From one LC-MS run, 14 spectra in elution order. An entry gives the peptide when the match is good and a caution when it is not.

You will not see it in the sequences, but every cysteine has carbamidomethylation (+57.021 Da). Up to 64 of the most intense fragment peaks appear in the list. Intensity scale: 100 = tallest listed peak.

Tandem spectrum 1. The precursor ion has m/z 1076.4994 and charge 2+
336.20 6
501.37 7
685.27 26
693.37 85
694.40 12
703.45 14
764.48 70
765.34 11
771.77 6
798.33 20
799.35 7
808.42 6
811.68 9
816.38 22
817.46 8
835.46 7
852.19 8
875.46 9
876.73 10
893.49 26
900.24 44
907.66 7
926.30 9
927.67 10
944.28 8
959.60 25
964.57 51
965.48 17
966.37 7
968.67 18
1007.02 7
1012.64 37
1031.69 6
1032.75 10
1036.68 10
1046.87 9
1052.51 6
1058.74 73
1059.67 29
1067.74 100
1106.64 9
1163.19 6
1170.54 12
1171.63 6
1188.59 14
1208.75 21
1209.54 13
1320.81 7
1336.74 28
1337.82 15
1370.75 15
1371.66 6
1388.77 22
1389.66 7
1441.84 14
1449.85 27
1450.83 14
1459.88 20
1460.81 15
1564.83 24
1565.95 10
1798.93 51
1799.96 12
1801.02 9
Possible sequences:
- ESHPHDIQMIAEAPNYSGR (prob. 0.99)
Elemental formula: C91H138N28O31S
Bonds covered: 10 of 18
Protein: Inosine-5'-monophosphate dehydrogenase (guaB, U1EX47)
Fragment annotation: b3-H2O 336.20 | b6-H2O 685.27 | y6 693.37 | y6 iso1 694.40 | b6 703.45 | y7 764.48 | y7 iso1 765.34 | b7-H2O 798.33 | b7-H2O iso1 799.35 | b7 816.38 | b7 iso1 817.46 | y8-H2O 875.46 | y8 893.49 | y16 2+ 900.24 | y17-H2O 2+ 959.60 | y9 964.57 | y9 iso1 965.48 | y17 2+ 968.67 | precursor-H2O 2+ 1067.74 | b10-H2O 1170.54 | b10 1188.59 | y11 1208.75 | y12 1336.74 | y12 iso1 1337.82 | b12-H2O 1370.75 | b12 1388.77 | b12 iso1 1389.66 | b13-H2O 1441.84 | y13 1449.85 | y13 iso1 1450.83 | b13 1459.88 | b13 iso1 1460.81 | y14 1564.83 | y14 iso1 1565.95 | y16 1798.93 | y16 iso1 1799.96

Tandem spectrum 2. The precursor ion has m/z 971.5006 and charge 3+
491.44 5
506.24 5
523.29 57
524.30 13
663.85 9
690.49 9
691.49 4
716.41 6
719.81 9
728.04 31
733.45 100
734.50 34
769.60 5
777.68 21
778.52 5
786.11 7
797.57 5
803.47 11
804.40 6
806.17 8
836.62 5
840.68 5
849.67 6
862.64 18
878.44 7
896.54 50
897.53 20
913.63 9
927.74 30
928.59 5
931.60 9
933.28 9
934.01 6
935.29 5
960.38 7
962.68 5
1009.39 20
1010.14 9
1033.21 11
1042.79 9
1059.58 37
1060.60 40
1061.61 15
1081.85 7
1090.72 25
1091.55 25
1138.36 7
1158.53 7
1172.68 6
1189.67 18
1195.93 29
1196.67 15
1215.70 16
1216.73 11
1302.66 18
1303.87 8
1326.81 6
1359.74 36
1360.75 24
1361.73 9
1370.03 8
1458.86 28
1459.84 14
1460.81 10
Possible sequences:
- DRFVTALKEEHQVGSGVYYPIPNHR (prob. 0.99)
Elemental formula: C131H198N38O38
Bonds covered: 17 of 24
Fragment annotation: y4-NH3 506.24 | y4 523.29 | y4 iso1 524.30 | b11 2+ 663.85 | b6 690.49 | b6 iso1 691.49 | y6-NH3 716.41 | b12 2+ 728.04 | y6 733.45 | y6 iso1 734.50 | b13 2+ 777.68 | b7 803.47 | b7 iso1 804.40 | b14 2+ 806.17 | b15 2+ 849.67 | y15 2+ 862.64 | y7 896.54 | y7 iso1 897.53 | b8-H2O or b24 3+ 913.63 | b17 2+ 927.74 | b8 931.60 | y24 3+ 933.28 | b18 2+ 1009.39 | y8 1059.58 | b9 1060.60 | b9 iso1 1061.61 | b19 2+ 1090.72 | y9 1158.53 | b10-NH3 1172.68 | b10 1189.67 | b21 2+ 1195.93 | y10 1215.70 | y10 iso1 1216.73 | y11 1302.66 | b11 1326.81 | y12 1359.74 | y12 iso1 1360.75 | b24 2+ 1370.03 | y13 1458.86 | y13 iso1 1459.84

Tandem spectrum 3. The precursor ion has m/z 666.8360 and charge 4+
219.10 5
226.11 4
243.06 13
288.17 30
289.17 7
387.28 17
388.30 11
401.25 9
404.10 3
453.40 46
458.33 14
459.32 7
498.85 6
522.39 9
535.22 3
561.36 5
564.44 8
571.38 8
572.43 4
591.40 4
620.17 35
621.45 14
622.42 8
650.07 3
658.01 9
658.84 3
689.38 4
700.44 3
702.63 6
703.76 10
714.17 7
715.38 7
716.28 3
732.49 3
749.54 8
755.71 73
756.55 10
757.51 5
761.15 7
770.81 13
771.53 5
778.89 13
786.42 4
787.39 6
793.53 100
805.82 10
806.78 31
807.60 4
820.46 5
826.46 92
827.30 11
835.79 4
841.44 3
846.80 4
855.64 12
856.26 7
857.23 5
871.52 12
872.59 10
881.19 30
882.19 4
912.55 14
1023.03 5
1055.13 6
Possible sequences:
- GMVLCKPGSTTPHTDFEGQVYVLK (prob. 0.90)
Elemental formula: C118H186N30O36S2
Bonds covered: 9 of 23
Protein: Elongation factor Tu (tuf, U1G9Y4)
Fragment annotation: y2-NH3 243.06 | b3 288.17 | b4 401.25 | y4 522.39 | b5 561.36 | y5 621.45 | b6 689.38 | y6-NH3 732.49 | y6 749.54 | y20 3+ 755.71 | b7 786.42 | y21 3+ 793.53 | y7 806.78 | y7 iso1 807.60 | y22 3+ or b8-NH3 826.46 | b9-H2O 912.55

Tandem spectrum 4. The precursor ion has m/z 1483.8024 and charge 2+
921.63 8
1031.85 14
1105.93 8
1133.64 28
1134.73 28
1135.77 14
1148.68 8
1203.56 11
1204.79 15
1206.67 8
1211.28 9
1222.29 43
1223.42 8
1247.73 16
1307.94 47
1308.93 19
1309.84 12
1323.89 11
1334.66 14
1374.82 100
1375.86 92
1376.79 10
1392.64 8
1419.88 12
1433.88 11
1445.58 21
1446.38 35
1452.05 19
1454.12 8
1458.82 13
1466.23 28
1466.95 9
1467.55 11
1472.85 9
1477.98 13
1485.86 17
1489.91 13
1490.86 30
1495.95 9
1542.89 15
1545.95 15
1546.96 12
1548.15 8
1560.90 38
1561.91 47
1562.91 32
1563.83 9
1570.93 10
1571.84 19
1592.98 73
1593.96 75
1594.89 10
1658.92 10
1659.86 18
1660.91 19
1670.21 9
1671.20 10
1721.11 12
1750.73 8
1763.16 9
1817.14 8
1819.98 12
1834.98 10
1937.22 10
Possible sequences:
- VAERPAVVVLIGGTDDKPAMIVATTESAR (prob. 0.90)
Elemental formula: C128H220N36O42S
Bonds covered: 6 of 28
Protein: Alanine--tRNA ligase (alaS, U1F2J0)
Fragment annotation: b9 921.63 | b12 1204.79 | y13 1374.82 | y13 iso1 1375.86 | y14-NH3 1472.85 | b15 1477.98 | y14 1489.91 | b16 1592.98 | b16 iso1 1593.96 | b17 1721.11 | y17 1763.16 | y18 1819.98

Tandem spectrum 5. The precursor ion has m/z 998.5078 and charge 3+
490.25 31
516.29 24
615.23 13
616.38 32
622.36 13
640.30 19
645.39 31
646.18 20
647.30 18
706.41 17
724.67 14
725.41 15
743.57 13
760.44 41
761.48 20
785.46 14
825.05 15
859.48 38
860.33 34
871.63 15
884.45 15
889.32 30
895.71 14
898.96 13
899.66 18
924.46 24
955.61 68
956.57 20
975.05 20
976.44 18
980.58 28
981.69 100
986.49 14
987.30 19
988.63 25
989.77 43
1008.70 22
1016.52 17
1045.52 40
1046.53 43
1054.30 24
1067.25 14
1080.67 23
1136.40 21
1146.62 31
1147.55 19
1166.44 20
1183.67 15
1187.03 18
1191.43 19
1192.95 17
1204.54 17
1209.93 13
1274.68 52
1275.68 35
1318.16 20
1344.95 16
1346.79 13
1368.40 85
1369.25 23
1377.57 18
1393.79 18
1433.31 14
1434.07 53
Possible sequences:
- KMTSYISLRPDLENAGATWVDEELVR (prob. 0.99)
Elemental formula: C131H209N35O43S
Bonds covered: 11 of 25
Fragment annotation: y4 516.29 | y5 645.39 | b6-H2O 706.41 | y6 760.44 | y6 iso1 761.48 | b14 2+ 825.05 | y7 859.48 | b16 2+ 889.32 | b8 or b17 2+ 924.46 | b18 2+ 975.05 | y8 1045.52 | b9 1080.67 | y9 1146.62 | y9 iso1 1147.55 | y11 1274.68 | y11 iso1 1275.68 | y25 2+ 1433.31

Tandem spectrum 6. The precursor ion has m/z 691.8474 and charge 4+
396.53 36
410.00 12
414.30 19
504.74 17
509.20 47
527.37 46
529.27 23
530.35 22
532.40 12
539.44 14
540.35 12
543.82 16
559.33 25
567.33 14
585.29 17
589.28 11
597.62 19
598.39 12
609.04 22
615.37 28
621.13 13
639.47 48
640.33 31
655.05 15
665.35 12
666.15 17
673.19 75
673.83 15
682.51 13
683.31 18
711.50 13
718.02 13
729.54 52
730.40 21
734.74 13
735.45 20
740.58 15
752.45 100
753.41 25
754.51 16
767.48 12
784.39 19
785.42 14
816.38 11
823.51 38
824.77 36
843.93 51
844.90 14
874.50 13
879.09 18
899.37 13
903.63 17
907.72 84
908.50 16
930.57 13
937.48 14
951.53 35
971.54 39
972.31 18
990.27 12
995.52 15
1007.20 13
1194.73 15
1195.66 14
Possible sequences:
- HSWDLLAQGADILDIGGESTRPGAER (prob. 0.99)
Elemental formula: C118H186N36O41
Bonds covered: 12 of 25
Protein: Dihydropteroate synthase (H641_05205, U1GF95)
Fragment annotation: y4-H2O 414.30 | y5 529.27 | y12 2+ 615.37 | b5 639.47 | y13 2+ 673.19 | y14 2+ 729.54 | b6 752.45 | b6 iso1 753.41 | b7 823.51 | b15 2+ 824.77 | y17 2+ 879.09 | y18 2+ 907.72 | b8 951.53 | y19 2+ 971.54 | b19 2+ 990.27 | y20 2+ 1007.20 | b11 1194.73

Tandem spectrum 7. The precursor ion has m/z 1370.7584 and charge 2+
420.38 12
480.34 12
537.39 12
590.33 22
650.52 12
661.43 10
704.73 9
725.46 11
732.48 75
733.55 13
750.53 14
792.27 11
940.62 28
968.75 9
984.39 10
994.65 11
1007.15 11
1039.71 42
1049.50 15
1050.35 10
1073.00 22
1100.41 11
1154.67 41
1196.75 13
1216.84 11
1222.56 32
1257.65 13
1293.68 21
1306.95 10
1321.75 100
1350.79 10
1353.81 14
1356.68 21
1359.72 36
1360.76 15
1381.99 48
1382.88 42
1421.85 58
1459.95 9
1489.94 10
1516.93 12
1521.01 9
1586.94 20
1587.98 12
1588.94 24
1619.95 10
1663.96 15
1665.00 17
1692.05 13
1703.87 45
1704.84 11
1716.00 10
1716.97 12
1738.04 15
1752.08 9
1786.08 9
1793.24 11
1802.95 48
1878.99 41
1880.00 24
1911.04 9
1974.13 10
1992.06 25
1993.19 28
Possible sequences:
- VPIGVIGIIYEARPNVTTDAAGICLK (prob. 0.90)
Elemental formula: C123H206N32O36S
Bonds covered: 10 of 25
Fragment annotation: y3 420.38 | y5 590.33 | y6 661.43 | y7 732.48 | y7 iso1 733.55 | y10 1049.50 | y10 iso1 1050.35 | b11 1154.67 | a13 1353.81 | y13 1359.72 | y13 iso1 1360.76 | b13 1381.99 | b13 iso1 1382.88 | y15 1586.94 | y15 iso1 1587.98 | b16 1692.05 | y16 1716.00 | y16 iso1 1716.97 | y17 1878.99 | y17 iso1 1880.00 | y18-H2O 1974.13 | y18 1992.06 | y18 iso1 1993.19

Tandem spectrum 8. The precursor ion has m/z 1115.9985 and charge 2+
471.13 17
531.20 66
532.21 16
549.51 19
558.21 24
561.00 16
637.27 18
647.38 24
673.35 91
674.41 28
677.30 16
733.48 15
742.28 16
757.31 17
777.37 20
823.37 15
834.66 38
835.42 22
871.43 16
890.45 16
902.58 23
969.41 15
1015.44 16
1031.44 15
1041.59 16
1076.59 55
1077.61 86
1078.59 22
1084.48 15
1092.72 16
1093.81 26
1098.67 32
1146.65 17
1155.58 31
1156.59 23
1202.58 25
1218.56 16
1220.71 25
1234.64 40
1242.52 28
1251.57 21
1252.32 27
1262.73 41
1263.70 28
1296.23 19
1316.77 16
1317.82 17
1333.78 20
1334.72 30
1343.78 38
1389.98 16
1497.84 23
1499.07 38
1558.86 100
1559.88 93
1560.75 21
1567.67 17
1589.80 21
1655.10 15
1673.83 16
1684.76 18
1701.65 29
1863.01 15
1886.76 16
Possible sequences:
- AMMHSDPQAWGELMDWVAR (prob. 0.99)
Elemental formula: C97H143N27O28S3
Bonds covered: 9 of 18
Fragment annotation: y4 531.20 | y4 iso1 532.21 | b5 558.21 | b6 673.35 | b6 iso1 674.41 | y6 777.37 | y7 890.45 | b9 969.41 | y9 1076.59 | b10 1155.58 | b10 iso1 1156.59 | y10 1262.73 | y10 iso1 1263.70 | y11 1333.78 | y13 1558.86 | y13 iso1 1559.88 | b14-H2O 1567.67 | y14 1673.83 | b16 1886.76

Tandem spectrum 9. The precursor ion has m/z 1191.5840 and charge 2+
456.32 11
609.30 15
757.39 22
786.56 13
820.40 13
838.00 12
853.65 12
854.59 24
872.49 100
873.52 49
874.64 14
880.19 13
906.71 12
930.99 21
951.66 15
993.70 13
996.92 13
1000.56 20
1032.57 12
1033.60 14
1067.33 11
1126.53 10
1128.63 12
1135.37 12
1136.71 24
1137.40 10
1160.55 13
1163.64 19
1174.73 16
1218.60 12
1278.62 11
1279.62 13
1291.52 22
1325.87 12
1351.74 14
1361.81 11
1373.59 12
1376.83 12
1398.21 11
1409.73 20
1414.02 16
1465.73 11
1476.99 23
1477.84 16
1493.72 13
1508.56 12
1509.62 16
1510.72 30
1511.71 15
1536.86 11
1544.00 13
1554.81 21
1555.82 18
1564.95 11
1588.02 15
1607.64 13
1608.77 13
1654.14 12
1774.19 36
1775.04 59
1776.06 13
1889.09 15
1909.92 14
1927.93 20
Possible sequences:
- AGYTTDPLSDDTLDSFQVVPIK (prob. 0.90)
Elemental formula: C106H164N24O38
Bonds covered: 8 of 21
Fragment annotation: y4 456.32 | b6 609.30 | b9 906.71 | a10 993.70 | y9 1032.57 | b11 1136.71 | y12 1361.81 | b14 1465.73 | y13 1476.99 | y13 iso1 1477.84 | y16 1774.19 | y17 1889.09 | b18-NH3 1909.92

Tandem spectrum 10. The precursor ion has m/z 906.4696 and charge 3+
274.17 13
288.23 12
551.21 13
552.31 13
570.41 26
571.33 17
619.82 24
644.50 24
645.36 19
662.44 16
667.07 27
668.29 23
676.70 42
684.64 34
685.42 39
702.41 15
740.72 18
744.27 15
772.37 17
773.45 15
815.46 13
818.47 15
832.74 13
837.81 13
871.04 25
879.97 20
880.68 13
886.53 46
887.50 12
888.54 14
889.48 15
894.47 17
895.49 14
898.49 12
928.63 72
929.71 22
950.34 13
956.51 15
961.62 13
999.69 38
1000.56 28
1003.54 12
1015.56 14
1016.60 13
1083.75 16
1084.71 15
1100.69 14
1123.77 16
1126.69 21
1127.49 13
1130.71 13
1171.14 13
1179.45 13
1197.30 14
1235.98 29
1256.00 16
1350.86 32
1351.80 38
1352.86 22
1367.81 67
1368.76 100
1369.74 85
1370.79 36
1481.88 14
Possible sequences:
- TPKPLAQMQEILPDAYEQLTATMK (prob. 0.60)
Fragment annotation: y5 551.21 | b12-H2O 2+ 667.07 | y12 2+ 684.64 | b12 1350.86 | y12 1367.81

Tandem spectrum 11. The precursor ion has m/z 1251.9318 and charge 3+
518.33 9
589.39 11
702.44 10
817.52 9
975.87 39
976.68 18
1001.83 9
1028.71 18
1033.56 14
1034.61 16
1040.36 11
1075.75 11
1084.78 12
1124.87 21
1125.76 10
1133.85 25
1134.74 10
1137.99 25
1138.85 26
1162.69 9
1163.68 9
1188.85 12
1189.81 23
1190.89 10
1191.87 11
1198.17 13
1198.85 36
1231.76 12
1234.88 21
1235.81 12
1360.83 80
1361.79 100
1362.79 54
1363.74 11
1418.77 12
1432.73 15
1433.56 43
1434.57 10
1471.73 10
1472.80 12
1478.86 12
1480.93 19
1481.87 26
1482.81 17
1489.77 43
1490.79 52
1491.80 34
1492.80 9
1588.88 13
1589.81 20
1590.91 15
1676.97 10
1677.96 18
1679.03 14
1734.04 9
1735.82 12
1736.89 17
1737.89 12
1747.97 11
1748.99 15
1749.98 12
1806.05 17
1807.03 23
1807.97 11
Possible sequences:
- LIDYGFHAPTMSFPVAGTLM(+15.99)VEPTESEDLAEVDR (prob. 0.85)
Elemental formula: C166H253N39O56S2
Bonds covered: 14 of 33
Fragment annotation: y4 518.33 | y5 589.39 | y6 702.44 | y7 817.52 | y17 2+ 975.87 | y9 1033.56 | y21 2+ 1137.99 | y10 1162.69 | b22-H2O 2+ 1188.85 | y12 1360.83 | y13-H2O 1471.73 | y13-NH3 1472.80 | b13 1480.93 | y13 1489.77 | y14 1588.88 | b15 1676.97 | y15 1735.82 | b16 1747.97 | b16 iso1 1748.99

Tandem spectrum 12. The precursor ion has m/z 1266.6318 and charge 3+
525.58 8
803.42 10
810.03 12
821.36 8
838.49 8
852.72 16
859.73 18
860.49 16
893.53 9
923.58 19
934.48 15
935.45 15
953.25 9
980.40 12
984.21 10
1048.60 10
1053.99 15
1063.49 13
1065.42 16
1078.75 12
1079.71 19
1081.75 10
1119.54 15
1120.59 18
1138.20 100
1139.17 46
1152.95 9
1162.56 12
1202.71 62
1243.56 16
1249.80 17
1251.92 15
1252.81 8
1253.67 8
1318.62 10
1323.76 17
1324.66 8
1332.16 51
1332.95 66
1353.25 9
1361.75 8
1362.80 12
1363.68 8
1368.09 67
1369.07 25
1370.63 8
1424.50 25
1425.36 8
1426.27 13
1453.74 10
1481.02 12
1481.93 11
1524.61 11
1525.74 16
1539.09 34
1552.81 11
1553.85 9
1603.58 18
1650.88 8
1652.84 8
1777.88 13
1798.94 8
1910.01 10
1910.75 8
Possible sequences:
- MFWEENDLACVEPAFIQVTRPSVPEALTALHAR (prob. 0.90)
Elemental formula: C170H261N45O50S2
Bonds covered: 12 of 32
Fragment annotation: y15 2+ 810.03 | y8 852.72 | y16 2+ 859.73 | y17 2+ 923.58 | b7-H2O 934.48 | y18 2+ 980.40 | y19 2+ 1053.99 | b8 1065.42 | y10 1078.75 | b18-H2O 2+ 1081.75 | b9-NH3 1119.54 | y23 2+ 1251.92 | y24 2+ 1332.16 | y13 1361.75 | b12 1524.61

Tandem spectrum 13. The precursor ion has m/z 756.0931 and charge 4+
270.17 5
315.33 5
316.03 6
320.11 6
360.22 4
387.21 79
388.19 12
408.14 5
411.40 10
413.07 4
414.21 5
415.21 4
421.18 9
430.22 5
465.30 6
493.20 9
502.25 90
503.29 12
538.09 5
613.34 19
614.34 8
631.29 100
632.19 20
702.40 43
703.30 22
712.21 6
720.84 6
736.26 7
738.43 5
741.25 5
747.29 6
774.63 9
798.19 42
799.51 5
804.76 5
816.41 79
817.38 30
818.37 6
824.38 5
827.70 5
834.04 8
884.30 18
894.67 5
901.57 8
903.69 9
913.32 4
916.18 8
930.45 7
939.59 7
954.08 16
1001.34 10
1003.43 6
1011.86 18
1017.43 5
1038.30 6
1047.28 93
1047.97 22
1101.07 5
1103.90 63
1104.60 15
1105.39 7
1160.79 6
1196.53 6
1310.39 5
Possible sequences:
- DGFTPRPLEYFEHMWDALNAEDPDR (prob. 0.90)
Elemental formula: C135H189N35O43S
Bonds covered: 10 of 24
Fragment annotation: b3 320.11 | y3 387.21 | y3 iso1 388.19 | b4 421.18 | y8 2+ 465.30 | y4 502.25 | y4 iso1 503.29 | y5-H2O 613.34 | y5 631.29 | y5 iso1 632.19 | y6 702.40 | y6 iso1 703.30 | b20 3+ 798.19 | y7 816.41 | y7 iso1 817.38 | b15 2+ 954.08 | b16 2+ 1011.86 | b17 2+ 1047.28 | b18 2+ 1103.90 | b19 2+ 1160.79

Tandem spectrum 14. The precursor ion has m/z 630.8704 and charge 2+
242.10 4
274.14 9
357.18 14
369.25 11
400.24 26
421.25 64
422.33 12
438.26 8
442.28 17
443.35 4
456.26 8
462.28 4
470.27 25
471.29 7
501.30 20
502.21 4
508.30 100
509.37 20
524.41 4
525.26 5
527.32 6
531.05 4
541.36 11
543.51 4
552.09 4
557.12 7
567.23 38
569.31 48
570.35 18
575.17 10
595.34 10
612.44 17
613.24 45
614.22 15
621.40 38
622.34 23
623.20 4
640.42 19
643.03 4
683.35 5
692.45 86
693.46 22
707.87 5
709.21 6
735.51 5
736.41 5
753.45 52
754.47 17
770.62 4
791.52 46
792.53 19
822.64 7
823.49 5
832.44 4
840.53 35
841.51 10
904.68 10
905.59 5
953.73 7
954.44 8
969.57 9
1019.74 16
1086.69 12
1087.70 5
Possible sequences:
- AGIDLVALSFVR (prob. 0.99)
Elemental formula: C58H97N15O16
Bonds covered: 11 of 11
Fragment annotation: b3 242.10 | y2 274.14 | b4 357.18 | y3 421.25 | y3 iso1 422.33 | a5 442.28 | b5 470.27 | b5 iso1 471.29 | y9-H2O 2+ 501.30 | y4 508.30 | y4 iso1 509.37 | a6 541.36 | y10 2+ 567.23 | b6 569.31 | b6 iso1 570.35 | y11 2+ 595.34 | a7 612.44 | y5 621.40 | b7 640.42 | y6 692.45 | y6 iso1 693.46 | b8-H2O 735.51 | b8 753.45 | b8 iso1 754.47 | y7 791.52 | y7 iso1 792.53 | b9 840.53 | b9 iso1 841.51 | y8 904.68 | y8 iso1 905.59 | b10-H2O 969.57 | y9 1019.74 | b11 1086.69 | b11 iso1 1087.70

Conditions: Taxonomy: Cutibacterium granulosum DSM 20700. Digestion protease: trypsin. Acquired on Orbitrap Fusion Lumos with CID. Fragment m/z values are accurate only to about 0.5.